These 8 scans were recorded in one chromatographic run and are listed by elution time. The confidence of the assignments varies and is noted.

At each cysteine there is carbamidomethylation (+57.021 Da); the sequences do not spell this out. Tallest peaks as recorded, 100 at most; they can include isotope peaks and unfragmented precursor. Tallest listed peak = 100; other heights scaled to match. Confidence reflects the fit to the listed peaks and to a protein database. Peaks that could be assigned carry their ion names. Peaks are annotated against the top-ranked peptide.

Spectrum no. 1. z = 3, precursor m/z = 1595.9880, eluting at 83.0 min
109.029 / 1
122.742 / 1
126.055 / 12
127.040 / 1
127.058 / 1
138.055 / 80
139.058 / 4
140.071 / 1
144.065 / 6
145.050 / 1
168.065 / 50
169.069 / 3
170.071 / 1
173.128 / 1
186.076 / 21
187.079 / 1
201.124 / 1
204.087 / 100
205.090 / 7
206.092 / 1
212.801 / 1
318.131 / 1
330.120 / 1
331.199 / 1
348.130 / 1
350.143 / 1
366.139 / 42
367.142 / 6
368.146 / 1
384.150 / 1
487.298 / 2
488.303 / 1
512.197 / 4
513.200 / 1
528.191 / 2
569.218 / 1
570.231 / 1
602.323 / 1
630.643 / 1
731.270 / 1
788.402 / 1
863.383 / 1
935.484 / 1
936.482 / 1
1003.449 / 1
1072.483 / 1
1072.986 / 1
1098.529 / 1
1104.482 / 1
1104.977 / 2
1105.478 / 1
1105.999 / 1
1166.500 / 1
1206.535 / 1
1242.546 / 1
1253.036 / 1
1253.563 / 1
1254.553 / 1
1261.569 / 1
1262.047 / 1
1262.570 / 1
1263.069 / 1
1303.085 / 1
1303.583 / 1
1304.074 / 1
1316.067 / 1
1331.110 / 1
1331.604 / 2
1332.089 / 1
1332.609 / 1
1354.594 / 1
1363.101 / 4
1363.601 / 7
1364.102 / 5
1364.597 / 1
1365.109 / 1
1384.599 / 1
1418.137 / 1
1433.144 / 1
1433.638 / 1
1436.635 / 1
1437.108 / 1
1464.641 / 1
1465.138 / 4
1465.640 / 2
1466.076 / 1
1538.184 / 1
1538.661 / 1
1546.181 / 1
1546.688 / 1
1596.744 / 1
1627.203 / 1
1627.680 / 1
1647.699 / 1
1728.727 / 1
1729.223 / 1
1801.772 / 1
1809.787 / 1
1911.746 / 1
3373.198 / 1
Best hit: no reliable match

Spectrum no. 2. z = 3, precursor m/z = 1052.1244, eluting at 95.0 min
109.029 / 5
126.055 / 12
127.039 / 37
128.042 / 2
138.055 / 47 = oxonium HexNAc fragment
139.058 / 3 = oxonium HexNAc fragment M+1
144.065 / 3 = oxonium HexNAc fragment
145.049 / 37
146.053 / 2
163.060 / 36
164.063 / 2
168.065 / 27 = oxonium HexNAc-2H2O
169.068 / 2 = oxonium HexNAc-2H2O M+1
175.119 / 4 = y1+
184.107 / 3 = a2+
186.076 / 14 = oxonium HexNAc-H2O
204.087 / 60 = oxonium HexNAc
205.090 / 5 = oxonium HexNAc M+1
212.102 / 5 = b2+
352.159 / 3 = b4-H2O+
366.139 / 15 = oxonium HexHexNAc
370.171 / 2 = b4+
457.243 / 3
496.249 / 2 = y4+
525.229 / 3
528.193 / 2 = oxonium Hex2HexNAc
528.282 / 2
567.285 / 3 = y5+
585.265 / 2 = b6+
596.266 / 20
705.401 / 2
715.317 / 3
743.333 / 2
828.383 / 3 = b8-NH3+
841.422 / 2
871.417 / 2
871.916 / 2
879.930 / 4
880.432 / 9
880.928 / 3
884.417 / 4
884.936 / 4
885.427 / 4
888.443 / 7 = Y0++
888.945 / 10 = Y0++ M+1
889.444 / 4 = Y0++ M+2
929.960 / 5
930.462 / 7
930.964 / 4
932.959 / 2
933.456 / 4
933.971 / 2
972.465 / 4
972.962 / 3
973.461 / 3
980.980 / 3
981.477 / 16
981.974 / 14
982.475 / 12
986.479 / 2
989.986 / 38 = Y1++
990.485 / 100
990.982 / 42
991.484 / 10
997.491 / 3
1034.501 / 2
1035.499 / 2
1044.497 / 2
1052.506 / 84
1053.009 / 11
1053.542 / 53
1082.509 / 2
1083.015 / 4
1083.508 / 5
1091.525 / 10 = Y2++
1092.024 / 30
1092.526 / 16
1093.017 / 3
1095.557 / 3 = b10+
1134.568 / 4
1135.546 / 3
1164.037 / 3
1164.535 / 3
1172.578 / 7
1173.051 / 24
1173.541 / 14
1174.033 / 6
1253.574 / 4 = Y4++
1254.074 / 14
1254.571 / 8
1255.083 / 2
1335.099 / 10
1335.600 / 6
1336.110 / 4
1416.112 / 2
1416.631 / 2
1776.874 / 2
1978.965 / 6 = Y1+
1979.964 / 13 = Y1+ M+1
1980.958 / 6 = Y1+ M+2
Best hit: NPSANTFLHLN[+1378.4757]ASSFR
Confidence in the match: 0.90
Other contenders: n/a
Modifications: an N-glycan of composition HexNAc2Hex6 on N11
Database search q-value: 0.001
Source protein: Hyaluronidase-2 (Hyal2, O35632)
Location: 380-395

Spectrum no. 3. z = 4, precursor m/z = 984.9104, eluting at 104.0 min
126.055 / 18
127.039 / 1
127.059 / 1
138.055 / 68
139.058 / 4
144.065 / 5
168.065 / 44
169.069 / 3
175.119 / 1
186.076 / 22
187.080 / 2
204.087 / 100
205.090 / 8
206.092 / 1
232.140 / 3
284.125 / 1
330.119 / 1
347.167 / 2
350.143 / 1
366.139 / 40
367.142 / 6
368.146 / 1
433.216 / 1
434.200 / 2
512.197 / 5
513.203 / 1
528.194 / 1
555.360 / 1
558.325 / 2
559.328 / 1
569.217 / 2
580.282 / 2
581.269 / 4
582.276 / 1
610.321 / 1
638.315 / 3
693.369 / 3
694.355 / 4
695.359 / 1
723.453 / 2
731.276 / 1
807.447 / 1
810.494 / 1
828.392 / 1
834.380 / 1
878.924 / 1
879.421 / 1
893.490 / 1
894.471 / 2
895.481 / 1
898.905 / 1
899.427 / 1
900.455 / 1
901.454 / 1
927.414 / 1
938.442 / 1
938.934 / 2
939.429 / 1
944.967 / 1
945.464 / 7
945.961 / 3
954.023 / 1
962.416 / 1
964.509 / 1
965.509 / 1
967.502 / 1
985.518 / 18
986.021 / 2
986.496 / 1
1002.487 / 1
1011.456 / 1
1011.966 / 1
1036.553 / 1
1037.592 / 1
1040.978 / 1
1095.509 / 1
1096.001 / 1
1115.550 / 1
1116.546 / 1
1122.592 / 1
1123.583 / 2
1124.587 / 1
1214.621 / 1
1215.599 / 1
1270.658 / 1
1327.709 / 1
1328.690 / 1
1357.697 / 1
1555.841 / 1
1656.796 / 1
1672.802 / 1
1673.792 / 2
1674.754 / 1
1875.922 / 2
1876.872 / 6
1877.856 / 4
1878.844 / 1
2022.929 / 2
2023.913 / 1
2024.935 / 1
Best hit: no peptide assigned

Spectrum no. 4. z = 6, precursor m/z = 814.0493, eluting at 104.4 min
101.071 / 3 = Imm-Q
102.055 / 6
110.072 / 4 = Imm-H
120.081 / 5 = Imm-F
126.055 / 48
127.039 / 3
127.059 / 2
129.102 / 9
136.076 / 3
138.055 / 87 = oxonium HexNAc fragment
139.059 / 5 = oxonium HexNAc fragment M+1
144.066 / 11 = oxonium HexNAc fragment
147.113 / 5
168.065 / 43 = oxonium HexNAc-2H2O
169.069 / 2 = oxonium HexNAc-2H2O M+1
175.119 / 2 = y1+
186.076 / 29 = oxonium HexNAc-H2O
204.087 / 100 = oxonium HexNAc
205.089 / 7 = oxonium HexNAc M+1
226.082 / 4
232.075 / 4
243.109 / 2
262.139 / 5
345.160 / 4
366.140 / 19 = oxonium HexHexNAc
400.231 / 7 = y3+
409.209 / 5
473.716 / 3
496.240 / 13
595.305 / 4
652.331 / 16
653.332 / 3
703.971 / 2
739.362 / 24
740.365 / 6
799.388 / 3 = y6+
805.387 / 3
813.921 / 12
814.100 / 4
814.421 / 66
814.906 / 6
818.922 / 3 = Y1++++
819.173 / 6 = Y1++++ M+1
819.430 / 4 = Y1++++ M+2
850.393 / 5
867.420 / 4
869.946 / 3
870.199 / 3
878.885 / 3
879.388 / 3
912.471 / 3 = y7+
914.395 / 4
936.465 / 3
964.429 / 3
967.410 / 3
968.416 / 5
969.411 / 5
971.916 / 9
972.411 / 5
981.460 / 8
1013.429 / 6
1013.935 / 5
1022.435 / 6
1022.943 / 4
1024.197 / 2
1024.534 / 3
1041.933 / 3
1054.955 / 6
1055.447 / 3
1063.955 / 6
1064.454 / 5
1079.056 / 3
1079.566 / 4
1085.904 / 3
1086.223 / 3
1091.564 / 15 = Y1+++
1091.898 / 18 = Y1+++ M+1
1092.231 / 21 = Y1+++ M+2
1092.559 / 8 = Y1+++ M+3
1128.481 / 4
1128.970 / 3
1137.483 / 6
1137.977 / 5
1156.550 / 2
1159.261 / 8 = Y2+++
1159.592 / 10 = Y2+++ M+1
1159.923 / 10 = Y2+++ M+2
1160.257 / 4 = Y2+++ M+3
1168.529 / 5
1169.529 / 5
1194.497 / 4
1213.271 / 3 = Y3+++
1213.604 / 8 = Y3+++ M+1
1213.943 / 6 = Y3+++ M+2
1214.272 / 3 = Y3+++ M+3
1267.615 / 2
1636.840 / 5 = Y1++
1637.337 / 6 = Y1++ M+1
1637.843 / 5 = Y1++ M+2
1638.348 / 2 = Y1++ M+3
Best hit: KVLINFFVGTDDKNSTQHIIHFDQPR with an N-glycan of about 1810 Da, composition not settled
Confidence in the match: 0.90
Other contenders: n/a

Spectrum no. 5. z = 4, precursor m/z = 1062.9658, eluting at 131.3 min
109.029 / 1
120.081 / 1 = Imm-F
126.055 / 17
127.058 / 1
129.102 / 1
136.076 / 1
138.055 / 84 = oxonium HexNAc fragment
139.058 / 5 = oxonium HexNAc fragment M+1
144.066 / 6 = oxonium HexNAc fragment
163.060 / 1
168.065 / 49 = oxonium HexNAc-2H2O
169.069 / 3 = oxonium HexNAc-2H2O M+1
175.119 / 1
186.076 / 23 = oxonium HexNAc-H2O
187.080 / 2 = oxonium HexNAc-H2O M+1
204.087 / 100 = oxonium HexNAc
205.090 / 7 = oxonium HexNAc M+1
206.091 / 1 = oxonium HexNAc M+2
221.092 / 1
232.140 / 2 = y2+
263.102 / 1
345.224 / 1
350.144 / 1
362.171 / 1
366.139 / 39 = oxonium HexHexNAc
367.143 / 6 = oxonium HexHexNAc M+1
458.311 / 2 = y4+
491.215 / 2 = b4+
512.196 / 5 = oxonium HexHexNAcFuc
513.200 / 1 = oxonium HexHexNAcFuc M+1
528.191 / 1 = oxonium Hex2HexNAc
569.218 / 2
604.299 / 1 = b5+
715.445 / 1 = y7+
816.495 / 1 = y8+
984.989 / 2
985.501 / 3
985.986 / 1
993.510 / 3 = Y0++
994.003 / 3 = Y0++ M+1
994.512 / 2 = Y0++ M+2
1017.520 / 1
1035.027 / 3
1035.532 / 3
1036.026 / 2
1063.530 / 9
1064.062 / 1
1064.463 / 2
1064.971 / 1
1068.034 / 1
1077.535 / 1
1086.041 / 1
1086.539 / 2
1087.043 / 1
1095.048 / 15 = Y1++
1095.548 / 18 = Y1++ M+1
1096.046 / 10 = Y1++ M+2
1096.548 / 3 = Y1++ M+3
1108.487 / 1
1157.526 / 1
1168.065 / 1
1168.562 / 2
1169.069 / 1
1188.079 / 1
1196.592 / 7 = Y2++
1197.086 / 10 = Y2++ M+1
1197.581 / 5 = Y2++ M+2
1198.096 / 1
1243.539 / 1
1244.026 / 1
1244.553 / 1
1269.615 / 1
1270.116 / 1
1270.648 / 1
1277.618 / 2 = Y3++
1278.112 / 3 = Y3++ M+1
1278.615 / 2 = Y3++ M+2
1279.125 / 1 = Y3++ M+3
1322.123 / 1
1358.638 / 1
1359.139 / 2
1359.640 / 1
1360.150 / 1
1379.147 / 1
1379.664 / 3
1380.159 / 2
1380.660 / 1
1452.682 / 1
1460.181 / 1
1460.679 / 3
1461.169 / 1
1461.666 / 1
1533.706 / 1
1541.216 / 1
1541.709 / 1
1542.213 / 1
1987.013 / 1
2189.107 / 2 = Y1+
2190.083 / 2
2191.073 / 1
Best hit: DFVEIWENHTSGILLGR, glycosylated (about 2263 Da of glycan, composition uncertain)
Confidence in the match: 0.90
Other contenders: n/a

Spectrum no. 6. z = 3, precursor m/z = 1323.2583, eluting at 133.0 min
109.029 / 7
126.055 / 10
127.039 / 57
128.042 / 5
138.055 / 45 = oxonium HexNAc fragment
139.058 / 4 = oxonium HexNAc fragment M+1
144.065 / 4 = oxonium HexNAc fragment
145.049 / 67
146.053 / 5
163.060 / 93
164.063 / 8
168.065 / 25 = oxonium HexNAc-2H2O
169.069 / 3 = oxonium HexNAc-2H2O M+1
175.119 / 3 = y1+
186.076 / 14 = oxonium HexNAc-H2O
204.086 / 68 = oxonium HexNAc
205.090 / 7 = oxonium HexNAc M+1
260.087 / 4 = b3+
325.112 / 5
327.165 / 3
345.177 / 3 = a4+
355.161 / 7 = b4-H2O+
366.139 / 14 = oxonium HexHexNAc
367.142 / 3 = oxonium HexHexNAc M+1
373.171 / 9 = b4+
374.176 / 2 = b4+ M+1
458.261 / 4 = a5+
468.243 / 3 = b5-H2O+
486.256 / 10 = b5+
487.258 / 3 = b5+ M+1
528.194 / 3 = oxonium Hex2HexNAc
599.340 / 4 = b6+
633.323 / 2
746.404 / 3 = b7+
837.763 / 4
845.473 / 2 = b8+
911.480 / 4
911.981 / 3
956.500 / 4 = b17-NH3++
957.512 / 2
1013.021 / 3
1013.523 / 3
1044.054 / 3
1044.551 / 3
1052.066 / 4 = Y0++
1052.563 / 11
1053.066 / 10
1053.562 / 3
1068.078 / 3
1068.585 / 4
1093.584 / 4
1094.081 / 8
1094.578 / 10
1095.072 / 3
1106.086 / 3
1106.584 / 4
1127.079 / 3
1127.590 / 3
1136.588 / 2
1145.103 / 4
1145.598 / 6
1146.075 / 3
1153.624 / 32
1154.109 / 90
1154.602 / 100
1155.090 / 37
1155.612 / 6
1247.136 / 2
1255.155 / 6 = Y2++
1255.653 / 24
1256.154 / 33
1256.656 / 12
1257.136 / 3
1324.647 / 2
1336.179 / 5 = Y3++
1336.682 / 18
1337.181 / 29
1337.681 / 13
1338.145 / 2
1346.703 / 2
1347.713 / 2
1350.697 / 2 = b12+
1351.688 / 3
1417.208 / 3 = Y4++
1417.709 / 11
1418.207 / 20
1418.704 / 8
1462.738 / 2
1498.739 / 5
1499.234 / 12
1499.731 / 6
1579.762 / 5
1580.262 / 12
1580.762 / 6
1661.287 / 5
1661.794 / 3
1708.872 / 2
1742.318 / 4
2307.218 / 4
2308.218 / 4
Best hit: GDSLIIFVDFKDLTHLN[+1864.6342]R
Confidence in the match: 0.90
Other contenders: n/a
Modifications: an N-glycan of composition HexNAc2Hex9 on N17
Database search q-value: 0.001
Source protein: Meprin A subunit alpha (Mep1a, P28825)
Location: 585-602

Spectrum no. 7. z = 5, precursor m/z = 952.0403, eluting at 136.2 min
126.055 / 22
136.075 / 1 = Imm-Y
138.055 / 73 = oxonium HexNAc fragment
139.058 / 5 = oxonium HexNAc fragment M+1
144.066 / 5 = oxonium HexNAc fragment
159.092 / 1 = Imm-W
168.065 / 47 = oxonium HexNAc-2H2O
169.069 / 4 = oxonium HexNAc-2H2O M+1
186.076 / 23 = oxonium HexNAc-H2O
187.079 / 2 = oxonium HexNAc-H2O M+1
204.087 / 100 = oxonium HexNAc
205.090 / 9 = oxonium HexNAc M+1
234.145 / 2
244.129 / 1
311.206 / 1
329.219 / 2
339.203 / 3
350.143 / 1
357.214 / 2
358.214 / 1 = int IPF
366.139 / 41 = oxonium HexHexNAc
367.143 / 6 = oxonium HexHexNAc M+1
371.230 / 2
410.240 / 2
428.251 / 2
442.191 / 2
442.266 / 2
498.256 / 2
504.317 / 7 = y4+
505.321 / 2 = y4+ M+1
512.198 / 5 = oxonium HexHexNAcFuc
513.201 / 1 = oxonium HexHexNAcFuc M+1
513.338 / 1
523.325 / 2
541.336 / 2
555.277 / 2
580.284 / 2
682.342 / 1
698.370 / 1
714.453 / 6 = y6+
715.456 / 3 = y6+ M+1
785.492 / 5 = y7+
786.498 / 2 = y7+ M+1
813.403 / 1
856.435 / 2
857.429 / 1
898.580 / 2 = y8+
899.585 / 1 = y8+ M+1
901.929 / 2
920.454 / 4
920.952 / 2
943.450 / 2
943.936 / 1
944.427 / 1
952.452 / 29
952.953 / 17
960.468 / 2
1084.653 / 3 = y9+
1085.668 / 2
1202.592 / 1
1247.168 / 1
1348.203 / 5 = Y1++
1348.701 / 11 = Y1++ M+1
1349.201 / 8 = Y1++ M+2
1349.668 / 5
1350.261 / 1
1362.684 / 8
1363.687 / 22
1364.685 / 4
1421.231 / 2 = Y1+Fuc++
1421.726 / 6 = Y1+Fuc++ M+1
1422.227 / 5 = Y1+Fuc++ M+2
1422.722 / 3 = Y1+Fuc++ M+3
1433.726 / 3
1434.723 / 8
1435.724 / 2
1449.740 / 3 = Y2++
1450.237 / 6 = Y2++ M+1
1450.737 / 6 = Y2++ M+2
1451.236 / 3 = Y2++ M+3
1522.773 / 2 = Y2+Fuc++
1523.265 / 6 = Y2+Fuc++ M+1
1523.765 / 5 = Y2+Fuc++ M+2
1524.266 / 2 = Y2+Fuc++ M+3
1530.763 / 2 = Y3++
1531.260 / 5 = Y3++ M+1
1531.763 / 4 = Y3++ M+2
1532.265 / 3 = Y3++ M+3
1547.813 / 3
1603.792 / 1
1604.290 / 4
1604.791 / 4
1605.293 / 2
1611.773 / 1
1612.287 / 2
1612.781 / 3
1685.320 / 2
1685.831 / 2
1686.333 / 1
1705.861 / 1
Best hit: SNVTRPSEFNYIWIAPIPFLK, glycosylated (about 2264 Da of glycan, composition uncertain)
Confidence in the match: 0.90
Other contenders: n/a

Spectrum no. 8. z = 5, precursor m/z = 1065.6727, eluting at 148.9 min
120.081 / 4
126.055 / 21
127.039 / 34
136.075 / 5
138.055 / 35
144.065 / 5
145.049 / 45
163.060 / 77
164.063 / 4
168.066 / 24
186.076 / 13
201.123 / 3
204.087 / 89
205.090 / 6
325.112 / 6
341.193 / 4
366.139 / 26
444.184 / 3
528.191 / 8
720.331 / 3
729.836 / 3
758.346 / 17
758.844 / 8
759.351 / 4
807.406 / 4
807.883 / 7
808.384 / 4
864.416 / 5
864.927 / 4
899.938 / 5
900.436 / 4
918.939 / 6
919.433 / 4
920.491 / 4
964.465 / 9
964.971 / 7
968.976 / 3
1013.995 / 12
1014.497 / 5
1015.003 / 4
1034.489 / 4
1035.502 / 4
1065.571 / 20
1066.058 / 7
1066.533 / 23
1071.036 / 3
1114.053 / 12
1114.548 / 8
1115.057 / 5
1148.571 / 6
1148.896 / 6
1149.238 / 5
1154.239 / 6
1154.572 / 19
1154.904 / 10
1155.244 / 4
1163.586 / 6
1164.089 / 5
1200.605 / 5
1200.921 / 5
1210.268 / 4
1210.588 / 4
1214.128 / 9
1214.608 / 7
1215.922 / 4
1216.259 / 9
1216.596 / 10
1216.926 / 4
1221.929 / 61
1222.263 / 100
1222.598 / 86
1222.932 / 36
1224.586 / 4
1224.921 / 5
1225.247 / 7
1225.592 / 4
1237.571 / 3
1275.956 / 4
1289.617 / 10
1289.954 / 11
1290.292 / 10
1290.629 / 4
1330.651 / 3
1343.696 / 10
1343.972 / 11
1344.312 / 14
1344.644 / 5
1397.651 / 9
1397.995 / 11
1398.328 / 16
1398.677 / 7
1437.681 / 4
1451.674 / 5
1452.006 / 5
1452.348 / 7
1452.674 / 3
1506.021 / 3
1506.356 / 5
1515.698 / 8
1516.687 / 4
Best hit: no reliable match

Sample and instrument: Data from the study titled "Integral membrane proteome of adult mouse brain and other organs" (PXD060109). Sample species: Mus musculus. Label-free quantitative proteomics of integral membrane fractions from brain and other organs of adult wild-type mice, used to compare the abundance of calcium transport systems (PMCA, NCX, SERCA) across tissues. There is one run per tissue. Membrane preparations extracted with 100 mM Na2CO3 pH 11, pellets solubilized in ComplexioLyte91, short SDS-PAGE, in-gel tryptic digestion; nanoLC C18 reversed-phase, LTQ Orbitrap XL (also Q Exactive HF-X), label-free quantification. Protein cleavage by trypsin.